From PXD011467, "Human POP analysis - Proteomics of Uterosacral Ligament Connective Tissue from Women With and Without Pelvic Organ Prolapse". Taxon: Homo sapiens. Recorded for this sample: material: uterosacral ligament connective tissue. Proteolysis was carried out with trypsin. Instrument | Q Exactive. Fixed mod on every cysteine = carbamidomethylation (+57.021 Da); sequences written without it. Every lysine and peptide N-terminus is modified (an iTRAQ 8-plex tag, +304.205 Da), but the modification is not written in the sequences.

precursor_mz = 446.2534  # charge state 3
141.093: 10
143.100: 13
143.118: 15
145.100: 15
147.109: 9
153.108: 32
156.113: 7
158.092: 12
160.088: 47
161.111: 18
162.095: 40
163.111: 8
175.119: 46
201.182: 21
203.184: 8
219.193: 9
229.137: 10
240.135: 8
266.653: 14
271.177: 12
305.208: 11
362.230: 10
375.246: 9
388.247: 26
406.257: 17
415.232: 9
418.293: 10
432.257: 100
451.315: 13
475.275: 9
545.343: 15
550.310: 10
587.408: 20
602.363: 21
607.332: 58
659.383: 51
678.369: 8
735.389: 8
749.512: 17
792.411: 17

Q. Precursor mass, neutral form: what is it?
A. 1335.738 Da; that is (m/z − 1.00728) times 3.

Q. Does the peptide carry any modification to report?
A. Negative.

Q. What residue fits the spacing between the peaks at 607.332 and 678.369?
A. The interval measures 71.037 and matches alanine (A), residue mass 71.037.

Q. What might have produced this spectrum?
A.
#1 TSGGAGGLGSLR - 99%

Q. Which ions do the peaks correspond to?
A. 432.26 = y4 | 607.33 = b4 | 659.38 = y7 | 175.12 = y1 | 602.36 = y6 | 406.26 = b1 | 792.41 = b7 | 545.34 = y5 | 271.18 = y2-NH3 | 158.09 = y1-NH3 | 305.21 = tag ion | 550.31 = b3 | 415.23 = y4-NH3 | 475.28 = b2-H2O | 678.37 = b5 | 735.39 = b6

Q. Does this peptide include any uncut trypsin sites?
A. There are none.

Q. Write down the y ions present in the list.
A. y1, y4, y5, y6 and y7.

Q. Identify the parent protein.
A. Desmin (DES, P17661), residues 59 to 70.